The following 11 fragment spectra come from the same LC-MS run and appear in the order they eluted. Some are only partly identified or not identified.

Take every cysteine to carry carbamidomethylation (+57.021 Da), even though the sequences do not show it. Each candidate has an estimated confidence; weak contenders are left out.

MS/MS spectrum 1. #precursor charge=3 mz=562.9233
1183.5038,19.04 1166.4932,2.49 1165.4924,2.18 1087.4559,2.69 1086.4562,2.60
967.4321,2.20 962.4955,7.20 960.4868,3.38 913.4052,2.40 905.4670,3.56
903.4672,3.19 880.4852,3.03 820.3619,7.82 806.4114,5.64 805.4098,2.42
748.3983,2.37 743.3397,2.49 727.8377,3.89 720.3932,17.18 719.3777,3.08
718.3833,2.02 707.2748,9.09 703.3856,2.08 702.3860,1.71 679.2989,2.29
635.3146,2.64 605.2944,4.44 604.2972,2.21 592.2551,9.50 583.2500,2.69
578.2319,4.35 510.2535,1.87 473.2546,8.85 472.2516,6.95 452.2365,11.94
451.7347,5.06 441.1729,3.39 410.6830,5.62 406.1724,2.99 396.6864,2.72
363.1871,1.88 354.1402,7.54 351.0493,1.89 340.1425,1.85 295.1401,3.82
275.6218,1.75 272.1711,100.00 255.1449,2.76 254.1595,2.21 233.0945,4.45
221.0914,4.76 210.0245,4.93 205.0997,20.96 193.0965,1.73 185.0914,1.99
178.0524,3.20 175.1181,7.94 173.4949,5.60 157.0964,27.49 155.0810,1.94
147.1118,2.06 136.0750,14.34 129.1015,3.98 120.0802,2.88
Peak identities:
175.12: y1 +R
272.17: y2 +P
635.31: y5 +FTD
748.40: y6 +I
679.30: y12++
727.84: y13++ +P
233.09: b2 +TM
254.16: y2-H2O
255.14: y2-NH3
205.10: a2
441.17: int. PGGND
578.23: int. PGGNDH
120.08: F immonium
Best candidate: TMPGGNDHEIFTDPR 90%

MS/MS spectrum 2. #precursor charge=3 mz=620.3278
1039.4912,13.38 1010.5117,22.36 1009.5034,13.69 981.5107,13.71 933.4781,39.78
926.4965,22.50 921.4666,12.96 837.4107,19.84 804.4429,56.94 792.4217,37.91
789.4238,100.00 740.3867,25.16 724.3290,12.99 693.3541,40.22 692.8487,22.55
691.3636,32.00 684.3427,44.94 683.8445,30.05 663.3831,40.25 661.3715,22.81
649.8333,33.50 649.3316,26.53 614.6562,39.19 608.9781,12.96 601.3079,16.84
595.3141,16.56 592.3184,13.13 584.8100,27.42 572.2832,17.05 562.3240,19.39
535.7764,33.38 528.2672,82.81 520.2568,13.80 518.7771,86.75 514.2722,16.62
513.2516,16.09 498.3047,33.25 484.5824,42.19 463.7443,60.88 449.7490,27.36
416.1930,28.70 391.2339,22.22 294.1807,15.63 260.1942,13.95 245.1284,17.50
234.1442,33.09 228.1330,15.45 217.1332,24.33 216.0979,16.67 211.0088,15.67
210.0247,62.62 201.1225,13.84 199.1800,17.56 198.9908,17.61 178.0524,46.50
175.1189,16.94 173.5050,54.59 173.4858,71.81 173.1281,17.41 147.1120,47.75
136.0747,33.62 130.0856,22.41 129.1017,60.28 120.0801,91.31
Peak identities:
147.11: y1 +K
234.14: y2 +S
562.32: y5 +SLQ
691.36: y6 +E
804.44: y7 +I
933.48: y8 +E
535.78: y9++ +H
498.30: b4
661.37: b5 +Y
789.42: b6 +Q
926.50: b7 +H
463.74: b7++
528.27: b8++ +E
584.81: b9++ +I
649.33: b10++ +E
692.85: b11++ +S
129.10: y1-H2O
130.09: y1-NH3
683.84: b11-H2O++
684.34: b11-NH3++
740.39: b12-H2O++
614.66: p-NH3+++
173.13: int. SL-CO
201.12: int. SL
216.10: int. QS
136.07: Y immonium
649.83: b10++ isotope
Best candidate: LRLDYQHEIESLQSK 99%

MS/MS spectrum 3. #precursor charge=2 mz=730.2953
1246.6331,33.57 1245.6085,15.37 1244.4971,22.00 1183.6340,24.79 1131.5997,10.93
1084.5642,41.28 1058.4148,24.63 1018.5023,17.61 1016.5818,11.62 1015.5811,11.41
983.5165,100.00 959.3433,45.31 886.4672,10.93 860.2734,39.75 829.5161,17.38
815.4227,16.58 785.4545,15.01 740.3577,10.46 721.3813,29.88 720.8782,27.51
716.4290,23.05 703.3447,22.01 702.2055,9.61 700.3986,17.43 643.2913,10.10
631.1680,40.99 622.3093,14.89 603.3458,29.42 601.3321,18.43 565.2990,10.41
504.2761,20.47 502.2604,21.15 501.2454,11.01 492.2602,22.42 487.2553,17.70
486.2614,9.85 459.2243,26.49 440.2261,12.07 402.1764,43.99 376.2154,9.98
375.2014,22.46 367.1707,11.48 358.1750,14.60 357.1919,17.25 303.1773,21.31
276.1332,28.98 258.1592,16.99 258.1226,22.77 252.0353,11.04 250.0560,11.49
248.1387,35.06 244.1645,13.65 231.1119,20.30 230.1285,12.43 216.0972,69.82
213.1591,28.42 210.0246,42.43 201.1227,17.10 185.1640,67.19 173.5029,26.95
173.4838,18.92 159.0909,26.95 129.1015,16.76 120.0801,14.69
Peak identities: nothing assigned
Best candidate: ADDDGVYLCEM[+15.9949]R 60%
Further peaks fit a co-eluting peptide: QFVTPADVVSGNPK (2+), giving y2 244.16, b2 276.13, b3 375.20, y5 502.26, y6 601.33, y7 700.40, y8 815.42, y9 886.47, y10 983.52, y11 1084.56, y12 1183.63

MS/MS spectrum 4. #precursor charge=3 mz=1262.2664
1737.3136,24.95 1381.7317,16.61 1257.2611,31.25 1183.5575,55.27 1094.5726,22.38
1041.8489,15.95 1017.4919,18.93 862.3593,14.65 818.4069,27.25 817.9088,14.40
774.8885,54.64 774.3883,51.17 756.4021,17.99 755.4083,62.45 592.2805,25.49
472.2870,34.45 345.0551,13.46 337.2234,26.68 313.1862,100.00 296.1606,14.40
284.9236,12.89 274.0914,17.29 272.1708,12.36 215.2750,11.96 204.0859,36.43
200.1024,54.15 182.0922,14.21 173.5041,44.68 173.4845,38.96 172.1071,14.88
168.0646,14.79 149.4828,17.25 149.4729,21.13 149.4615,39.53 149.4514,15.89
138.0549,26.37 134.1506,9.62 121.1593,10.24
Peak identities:
272.17: y2 +PR
472.29: y4 +LS
755.41: y7 +PAD
1183.56: y11
592.28: y11++
774.39: y15++
817.91: y16++ +S
200.10: b2 +QA
313.19: b3 +I
182.09: b2-H2O
296.16: b3-NH3
172.11: a2
774.89: y15++ isotope
818.41: y16++ isotope
Best candidate: QAIPESEAEDQERDPPSATVSPGPIPESDPADLSPR 60%

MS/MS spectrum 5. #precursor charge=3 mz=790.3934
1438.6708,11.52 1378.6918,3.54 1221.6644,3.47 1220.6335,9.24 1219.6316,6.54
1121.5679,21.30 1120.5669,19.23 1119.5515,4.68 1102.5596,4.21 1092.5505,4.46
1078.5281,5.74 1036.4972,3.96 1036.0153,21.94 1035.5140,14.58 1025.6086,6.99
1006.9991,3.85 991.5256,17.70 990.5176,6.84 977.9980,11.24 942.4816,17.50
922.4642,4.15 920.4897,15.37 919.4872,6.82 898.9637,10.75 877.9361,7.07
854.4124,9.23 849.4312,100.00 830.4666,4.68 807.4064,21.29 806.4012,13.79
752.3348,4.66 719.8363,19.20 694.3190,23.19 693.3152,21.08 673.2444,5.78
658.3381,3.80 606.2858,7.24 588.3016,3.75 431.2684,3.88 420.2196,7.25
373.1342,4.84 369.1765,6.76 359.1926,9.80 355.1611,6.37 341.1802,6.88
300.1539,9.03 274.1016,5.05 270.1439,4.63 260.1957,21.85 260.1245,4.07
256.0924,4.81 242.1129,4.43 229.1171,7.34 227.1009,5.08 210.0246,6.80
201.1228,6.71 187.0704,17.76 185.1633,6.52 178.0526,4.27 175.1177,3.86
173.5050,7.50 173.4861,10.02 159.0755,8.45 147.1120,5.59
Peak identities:
147.11: y1 +K
260.20: y2 +I
1025.61: y9
849.43: y15++
898.96: y16++ +V
942.48: y17++ +S
978.00: y18++ +A
1035.51: y19++ +D
187.07: b2 +GE
300.15: b3 +I
159.08: a2
256.09: int. DAS-H2O
274.10: int. DAS
673.24: int. PEMEAD
1036.02: y19++ isotope
Best candidate: GEIDASVPEMEADLRGPQVDIK 90%

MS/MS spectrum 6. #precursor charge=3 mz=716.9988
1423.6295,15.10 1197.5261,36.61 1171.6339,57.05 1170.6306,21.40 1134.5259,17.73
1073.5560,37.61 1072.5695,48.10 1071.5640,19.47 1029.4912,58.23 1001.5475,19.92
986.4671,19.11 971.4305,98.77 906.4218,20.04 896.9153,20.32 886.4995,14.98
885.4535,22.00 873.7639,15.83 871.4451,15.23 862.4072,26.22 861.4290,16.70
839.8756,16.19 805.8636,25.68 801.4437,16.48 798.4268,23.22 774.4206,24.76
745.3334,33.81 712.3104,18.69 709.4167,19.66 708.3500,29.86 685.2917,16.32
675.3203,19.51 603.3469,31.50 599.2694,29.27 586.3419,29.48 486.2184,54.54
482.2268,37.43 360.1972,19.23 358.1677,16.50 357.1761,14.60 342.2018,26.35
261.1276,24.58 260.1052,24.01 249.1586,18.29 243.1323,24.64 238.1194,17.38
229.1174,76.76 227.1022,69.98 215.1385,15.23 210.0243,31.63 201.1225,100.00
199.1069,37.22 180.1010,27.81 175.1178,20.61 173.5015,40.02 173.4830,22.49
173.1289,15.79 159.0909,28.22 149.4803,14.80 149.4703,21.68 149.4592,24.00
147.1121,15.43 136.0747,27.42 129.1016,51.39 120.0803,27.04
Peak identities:
147.11: y1 +K
745.33: y6
971.43: y8 +PE
486.22: y8++
1197.53: y10 +PE
599.27: y10++
1423.63: y12 +PE
712.31: y12++
839.88: y15++ +PSA
229.12: b2 +DI
342.20: b3 +L
129.10: y1-H2O
708.35: b7-H2O
201.12: a2
482.23: int. PSAPE
120.08: F immonium
Best candidate: DILEPSAPEPEPECFGSFK 90%

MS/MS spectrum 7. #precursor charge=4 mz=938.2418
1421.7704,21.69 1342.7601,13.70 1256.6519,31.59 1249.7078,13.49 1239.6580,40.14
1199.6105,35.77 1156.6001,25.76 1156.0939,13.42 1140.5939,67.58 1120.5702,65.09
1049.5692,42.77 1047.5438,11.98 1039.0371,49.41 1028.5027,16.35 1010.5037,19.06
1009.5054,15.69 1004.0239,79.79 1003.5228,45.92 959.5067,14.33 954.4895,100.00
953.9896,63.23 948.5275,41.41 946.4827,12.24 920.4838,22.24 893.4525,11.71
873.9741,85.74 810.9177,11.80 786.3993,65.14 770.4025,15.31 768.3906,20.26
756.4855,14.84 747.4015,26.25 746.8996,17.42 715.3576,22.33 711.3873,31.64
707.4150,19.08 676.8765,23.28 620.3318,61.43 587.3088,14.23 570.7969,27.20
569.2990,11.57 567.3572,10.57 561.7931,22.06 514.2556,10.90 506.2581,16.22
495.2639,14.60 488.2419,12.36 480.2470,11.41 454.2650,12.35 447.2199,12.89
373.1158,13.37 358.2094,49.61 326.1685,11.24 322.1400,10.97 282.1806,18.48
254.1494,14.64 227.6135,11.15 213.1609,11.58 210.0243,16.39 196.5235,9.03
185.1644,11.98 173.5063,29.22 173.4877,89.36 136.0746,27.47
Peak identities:
358.21: y4
495.26: y5 +H
948.53: y9
1049.57: y10 +T
1249.71: y12 +TV
1421.77: y14 +TA
711.39: y14++
873.97: y17++ +PDI
953.99: y18++ +C
1003.52: y19++ +V
1039.04: y20++ +A
1120.57: y21++ +Y
1156.09: y22++ +A
1199.61: y23++ +S
488.24: b5
587.31: b6 +V
715.36: b7 +Q
786.40: b8 +A
1140.59: b12
1239.66: b13 +V
569.30: b6-H2O
768.39: b8-H2O
1009.51: b11-H2O
185.16: int. LV-CO
213.16: int. LV
322.14: int. SAY
326.17: int. PDI
373.12: int. CPD
454.27: int. PDLK
136.07: Y immonium
954.49: y18++ isotope
1004.02: y19++ isotope
1010.50: b11-H2O isotope
1156.60: y22++ isotope
Best candidate: VGTETVQAPGSLVISAYAVCPDITATVTPDLKHPGGK 99%

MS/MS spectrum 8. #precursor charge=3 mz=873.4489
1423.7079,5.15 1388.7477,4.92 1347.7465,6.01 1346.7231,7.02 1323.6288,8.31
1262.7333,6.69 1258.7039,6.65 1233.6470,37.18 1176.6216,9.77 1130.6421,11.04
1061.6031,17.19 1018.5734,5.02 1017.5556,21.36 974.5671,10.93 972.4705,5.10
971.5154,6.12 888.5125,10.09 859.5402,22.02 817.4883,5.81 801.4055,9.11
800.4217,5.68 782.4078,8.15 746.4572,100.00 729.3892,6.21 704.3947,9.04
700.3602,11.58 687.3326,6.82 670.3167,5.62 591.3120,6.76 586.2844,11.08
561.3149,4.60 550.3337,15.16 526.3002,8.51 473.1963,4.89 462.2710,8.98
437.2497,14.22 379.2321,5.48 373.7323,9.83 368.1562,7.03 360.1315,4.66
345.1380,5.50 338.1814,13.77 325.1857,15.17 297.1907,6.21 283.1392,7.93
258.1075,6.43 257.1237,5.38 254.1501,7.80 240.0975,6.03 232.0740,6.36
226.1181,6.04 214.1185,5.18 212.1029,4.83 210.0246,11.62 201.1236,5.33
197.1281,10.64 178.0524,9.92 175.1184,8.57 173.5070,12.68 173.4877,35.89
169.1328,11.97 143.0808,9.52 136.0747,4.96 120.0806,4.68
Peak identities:
175.12: y1 +R
338.18: y2 +Y
437.25: y3 +V
550.33: y4 +I
746.46: y6 +PV
373.73: y6++
859.54: y7 +I
974.57: y8 +D
1061.60: y9 +S
1176.62: y10 +D
1233.65: y11 +G
1346.72: y12 +L
143.08: b2 +AA
214.12: b3 +A
586.28: b7
687.33: b8 +T
800.42: b9 +L
729.39: y13-NH3++
283.14: b4-H2O
782.41: b9-H2O
169.13: int. PV-CO
197.13: int. PV
201.12: int. SL
240.10: int. EQ-H2O
257.12: int. QQ
258.11: int. EQ
345.14: int. SEQ
473.20: int. SEQQ
136.07: Y immonium
Best candidate: AAASLGDTLSEQQLGDSDIPVIVYR 99%

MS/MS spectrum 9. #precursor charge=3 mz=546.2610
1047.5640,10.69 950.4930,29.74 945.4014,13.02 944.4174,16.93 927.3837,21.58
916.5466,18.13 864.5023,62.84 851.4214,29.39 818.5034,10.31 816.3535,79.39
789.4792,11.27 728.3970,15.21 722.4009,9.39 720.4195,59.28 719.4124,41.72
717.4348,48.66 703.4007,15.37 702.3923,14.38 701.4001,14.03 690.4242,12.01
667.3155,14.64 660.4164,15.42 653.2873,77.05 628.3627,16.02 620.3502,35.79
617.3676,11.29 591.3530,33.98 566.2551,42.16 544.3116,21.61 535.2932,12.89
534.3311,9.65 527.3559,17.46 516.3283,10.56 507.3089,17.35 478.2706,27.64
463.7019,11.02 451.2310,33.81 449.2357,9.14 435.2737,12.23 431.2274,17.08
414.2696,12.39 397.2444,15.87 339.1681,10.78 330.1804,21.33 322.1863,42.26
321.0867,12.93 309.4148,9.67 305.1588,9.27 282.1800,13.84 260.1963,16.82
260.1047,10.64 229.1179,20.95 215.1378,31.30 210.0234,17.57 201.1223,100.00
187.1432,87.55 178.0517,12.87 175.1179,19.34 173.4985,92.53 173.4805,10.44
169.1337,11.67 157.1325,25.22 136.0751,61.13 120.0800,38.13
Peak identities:
175.12: y1 +R
322.19: y2 +F
451.23: y3 +E
566.26: y4 +D
653.29: y5 +S
816.35: y6 +Y
944.42: y7 +Q
215.14: b2 +TL
449.24: b4 +FS
305.16: y2-NH3
927.38: y7-NH3
463.70: y7-H2O++
431.23: b4-H2O
544.31: b5-H2O
187.14: a2
120.08: F immonium
136.08: Y immonium
Best candidate: TLFSLMQYSDEFR 99%
Further peaks fit a co-eluting peptide: APLVPPGSPVVNALFR (3+), giving b3 282.18, y3 435.27, y5 620.35, y6 719.41

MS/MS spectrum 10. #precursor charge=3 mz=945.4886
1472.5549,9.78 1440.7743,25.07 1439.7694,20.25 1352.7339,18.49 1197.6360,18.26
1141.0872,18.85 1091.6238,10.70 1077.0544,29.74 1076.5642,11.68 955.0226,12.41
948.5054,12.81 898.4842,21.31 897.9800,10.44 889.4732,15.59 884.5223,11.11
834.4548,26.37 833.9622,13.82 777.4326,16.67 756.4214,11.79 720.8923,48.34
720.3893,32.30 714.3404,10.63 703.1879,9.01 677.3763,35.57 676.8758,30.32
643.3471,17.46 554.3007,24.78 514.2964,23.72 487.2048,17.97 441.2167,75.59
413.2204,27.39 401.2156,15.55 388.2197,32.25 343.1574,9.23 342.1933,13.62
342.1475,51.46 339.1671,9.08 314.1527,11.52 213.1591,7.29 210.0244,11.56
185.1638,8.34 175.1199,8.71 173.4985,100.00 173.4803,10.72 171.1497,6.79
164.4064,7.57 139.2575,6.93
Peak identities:
175.12: y1 +R
401.22: y3 +PE
514.30: y4 +L
643.35: y5 +E
756.42: y6 +L
884.52: y7 +K
1352.73: y11
676.88: y11++
1439.77: y12 +S
720.39: y12++
833.96: y14++ +NI
897.98: y15++ +Q
1076.56: y18++ +DEL
1141.09: y19++ +E
1197.64: y20++ +L
342.15: b3 +[-17.0265]-QMV
441.22: b4 +V
554.30: b5 +L
889.47: y15-NH3++
314.15: a3
413.22: a4
185.16: int. VL-CO
213.16: int. VL
487.20: int. LEDE
677.38: y11++ isotope
720.89: y12++ isotope
898.48: y15++ isotope
1440.77: y12 isotope
Best candidate: [-17.0265]-QMVVLEDELQNISPEELKLELPER 99%

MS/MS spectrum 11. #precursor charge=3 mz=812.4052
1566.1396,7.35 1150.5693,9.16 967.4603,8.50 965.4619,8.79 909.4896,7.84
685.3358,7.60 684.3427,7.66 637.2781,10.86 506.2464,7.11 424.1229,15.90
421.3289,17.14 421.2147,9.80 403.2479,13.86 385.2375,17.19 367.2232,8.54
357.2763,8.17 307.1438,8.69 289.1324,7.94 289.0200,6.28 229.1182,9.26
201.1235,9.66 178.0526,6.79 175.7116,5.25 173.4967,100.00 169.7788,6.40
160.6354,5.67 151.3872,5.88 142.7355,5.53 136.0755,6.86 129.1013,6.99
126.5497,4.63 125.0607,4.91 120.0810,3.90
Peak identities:
307.14: y2 +CK
506.25: y4 +AQ
637.28: y5 +M
965.46: y8 +SLQ
229.12: b2 +ID
685.34: b6
129.10: y1-H2O
289.13: y2-H2O
201.12: a2
Best candidate: IDVEDILCKAEAISLQMAQCK 90%

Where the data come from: This sample is of Mus musculus origin. The digesting enzyme was trypsin. Instrument: Orbitrap Fusion Lumos; fragmentation: HCD.